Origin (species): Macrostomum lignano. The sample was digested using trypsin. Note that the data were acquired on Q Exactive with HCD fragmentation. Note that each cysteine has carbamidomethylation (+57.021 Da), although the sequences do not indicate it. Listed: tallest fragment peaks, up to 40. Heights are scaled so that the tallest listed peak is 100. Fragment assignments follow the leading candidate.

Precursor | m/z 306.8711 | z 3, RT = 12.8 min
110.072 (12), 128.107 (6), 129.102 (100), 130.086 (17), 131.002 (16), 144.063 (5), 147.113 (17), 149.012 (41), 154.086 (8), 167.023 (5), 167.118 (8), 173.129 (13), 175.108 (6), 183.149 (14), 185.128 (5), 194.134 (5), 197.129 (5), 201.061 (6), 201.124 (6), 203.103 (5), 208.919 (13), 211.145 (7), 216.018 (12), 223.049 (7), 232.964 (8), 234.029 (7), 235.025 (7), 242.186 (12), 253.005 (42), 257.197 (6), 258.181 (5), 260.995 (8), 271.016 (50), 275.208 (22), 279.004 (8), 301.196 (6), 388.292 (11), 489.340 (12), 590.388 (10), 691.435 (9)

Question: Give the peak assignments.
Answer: 129.102 is y1-H2O | 130.086 is y1-NH3 | 147.113 is y1 | 211.145 is b2-NH3 | 257.197 is y2-H2O | 258.181 is y2-NH3 | 275.208 is y2 | 301.196 is prec-NH3(3+) | 388.292 is y3 | 489.340 is y4 | 590.388 is y5 | 691.435 is y6

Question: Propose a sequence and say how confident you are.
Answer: {"KVTTTLKK": "99%"}

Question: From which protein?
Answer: Transcription factor BTF3 (A0A1I8GER6), residues 43 to 50 (shared; other genes: 7).

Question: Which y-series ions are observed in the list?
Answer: y1, y2, y3, y4, y5 and y6.

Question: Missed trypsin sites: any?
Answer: The number of missed sites is 2: after K1 and K7.

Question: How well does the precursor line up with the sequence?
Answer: Error in ppm: +0.5 (calculated m/z 306.8709).